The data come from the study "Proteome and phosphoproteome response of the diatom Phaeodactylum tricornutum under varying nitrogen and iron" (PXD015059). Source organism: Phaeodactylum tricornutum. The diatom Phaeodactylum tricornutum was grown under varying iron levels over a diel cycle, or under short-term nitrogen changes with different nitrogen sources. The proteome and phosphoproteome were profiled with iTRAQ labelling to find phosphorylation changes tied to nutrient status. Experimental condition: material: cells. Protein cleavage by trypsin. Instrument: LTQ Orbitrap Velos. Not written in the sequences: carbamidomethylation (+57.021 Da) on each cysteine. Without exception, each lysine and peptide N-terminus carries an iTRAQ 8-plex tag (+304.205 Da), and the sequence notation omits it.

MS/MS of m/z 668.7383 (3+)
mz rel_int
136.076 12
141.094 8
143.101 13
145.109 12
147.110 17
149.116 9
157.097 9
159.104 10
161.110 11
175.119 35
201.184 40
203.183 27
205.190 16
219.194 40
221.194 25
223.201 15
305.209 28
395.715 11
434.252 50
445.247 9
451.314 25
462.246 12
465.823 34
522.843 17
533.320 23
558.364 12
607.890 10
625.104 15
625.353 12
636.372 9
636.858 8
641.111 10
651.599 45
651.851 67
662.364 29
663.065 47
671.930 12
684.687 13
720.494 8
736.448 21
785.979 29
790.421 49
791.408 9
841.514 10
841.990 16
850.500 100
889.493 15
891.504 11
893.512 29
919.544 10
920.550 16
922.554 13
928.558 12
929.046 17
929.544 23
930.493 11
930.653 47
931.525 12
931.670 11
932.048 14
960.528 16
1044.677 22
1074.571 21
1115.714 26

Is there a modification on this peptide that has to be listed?
No modification to report.

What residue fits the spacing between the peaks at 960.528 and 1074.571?
Between the peaks lies a gap of 114.043, matching asparagine (N), for which the residue mass is 114.043.

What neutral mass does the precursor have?
2003.193 Da, where the mass equals 3 times (m/z − 1.00728).

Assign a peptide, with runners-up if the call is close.
EVEQVANPILKR, probability 0.99

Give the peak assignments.
434.252	b_1
790.421	b_4
663.065	parent-NH3+++
930.653	y_5
175.119	y_1
465.823	y_5++
662.364	b_3
785.979	y_11++
305.209	whole tag
1115.714	y_7
533.320	b_2
1044.677	y_6
1074.571	b_7
736.448	y_10++
522.843	y_6++
960.528	b_6
889.493	b_5
558.364	y_7++
671.930	y_9++
607.890	y_8++
720.494	y_3

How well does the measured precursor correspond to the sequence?
By calculation the m/z is 668.7402, which means an error of -2.9 ppm.

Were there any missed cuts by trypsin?
Count: 1. Location: after K11.